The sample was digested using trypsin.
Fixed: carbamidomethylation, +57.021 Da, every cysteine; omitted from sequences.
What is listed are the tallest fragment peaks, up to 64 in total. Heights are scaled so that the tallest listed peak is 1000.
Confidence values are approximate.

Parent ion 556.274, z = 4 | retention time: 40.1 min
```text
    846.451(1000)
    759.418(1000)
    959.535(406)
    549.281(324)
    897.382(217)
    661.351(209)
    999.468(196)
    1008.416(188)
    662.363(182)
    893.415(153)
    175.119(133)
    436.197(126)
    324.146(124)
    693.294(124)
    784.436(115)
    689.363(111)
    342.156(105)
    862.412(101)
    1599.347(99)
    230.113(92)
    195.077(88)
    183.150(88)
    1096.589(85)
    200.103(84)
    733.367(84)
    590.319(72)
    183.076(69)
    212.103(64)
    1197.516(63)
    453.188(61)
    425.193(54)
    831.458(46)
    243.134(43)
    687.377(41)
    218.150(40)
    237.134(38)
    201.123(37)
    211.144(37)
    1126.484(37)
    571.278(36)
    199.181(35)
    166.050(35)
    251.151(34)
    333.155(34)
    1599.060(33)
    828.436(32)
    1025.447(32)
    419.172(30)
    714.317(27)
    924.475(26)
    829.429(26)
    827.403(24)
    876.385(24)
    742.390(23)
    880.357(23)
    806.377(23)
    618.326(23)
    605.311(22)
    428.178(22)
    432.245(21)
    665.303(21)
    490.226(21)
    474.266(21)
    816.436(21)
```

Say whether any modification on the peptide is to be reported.
None.

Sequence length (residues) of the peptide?
It contains 19 residues.

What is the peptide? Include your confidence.
#1 TQGFHPNSEQHLSPILCTR	99%

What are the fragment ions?
y1 (175.119) | int PI-28 (183.150) | int LS (201.123) | int PI (211.144) | b2-18 (212.103) | b2 (230.113) | int HL (251.151) | int QGF (333.155) | int GFH (342.156) | y3-17 (419.172) | int PNSE (428.178) | y3 (436.197) | y4 (549.281) | y5 (662.363) | int PNSEQH (693.294) | y6-17 (742.390) | y6 (759.418) | y7-18 (828.436) | y7-17 (829.429) | y7 (846.451) | y8 (959.535) | y9 (1096.589) | b10 (1126.484)
Looks chimeric with: AQLEEVHEQMEGLR, charge 3, m/z 556.94; its peaks: b2 (200.103) | y4 (474.266) | y5 (605.311) | y6 (733.367) | y7 (862.412) | y8 (999.468)